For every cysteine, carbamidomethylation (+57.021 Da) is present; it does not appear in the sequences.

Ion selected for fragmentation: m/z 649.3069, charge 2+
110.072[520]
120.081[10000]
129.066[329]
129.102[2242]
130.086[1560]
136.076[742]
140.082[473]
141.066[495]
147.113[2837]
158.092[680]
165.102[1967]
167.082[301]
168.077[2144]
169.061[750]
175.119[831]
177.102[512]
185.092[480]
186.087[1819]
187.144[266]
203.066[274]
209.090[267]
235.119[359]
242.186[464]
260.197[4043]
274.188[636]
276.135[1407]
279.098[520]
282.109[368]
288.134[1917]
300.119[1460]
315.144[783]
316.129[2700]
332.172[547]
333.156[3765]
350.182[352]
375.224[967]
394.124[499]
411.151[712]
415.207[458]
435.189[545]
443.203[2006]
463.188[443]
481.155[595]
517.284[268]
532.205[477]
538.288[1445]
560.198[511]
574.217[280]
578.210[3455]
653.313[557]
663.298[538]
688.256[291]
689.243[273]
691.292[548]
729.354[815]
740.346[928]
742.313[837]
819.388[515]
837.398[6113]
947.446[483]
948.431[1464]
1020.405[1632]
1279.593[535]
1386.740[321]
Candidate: QGFQPSDYDLK
ID confidence: 0.99
Chemical formula: C58H84N14O20
Theoretical neutral mass: 1296.5986 Da
Precursor error: +0.5 ppm
Share of listed intensity explained: 79%
Backbone bonds with an ion: 9 of 10
Measured neutral mass: 1296.599 Da
Order not fixed by the main ion series: Q1-G2
Annotation:
110.072[520] ?
120.081[10000] imm. F
129.066[329] ?
129.102[2242] y1-H2O
130.086[1560] y1-NH3
136.076[742] imm. Y
140.082[473] ?
141.066[495] ?
147.113[2837] y1
158.092[680] a2
165.102[1967] ?
167.082[301] int PS-H2O
168.077[2144] b2-H2O
169.061[750] b2-NH3
175.119[831] ?
177.102[512] ?
185.092[480] int PS
186.087[1819] b2
187.144[266] ?
203.066[274] int SD
209.090[267] ?
235.119[359] ?
242.186[464] y2-H2O
260.197[4043] y2
274.188[636] ?
276.135[1407] int FQ
279.098[520] int DY
282.109[368] int PSD-H2O
288.134[1917] ?
300.119[1460] int PSD
315.144[783] b3-H2O
316.129[2700] b3-NH3
332.172[547] ?
333.156[3765] b3
350.182[352] ?
375.224[967] y3
394.124[499] int DYD
411.151[712] ?
415.207[458] ?
435.189[545] ?
443.203[2006] b4-H2O
463.188[443] ?
481.155[595] int SDYD
517.284[268] ?
532.205[477] ?
538.288[1445] y4
560.198[511] ?
574.217[280] ?
578.210[3455] int PSDYD
653.313[557] y5
663.298[538] ?
688.256[291] ?
689.243[273] ?
691.292[548] int PSDYDL
729.354[815] ?
740.346[928] y6
742.313[837] b7-H2O
819.388[515] y7-H2O
837.398[6113] y7
947.446[483] y8-H2O
948.431[1464] y8-NH3
1020.405[1632] b9-H2O
1279.593[535] ?
1386.740[321] ?

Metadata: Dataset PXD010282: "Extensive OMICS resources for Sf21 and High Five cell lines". Species listed for the study: Spodoptera frugiperda and Trichoplusia ni. The sample: strain: Sf21; material: cells; extract: tryptic peptides, high pH reversed-phase prefractionated; method: MaxQuant Andromeda peak list, HCD FTMS. For digestion, trypsin was used. Where isotope peaks gave a fragment's charge, it was converted to its singly charged m/z.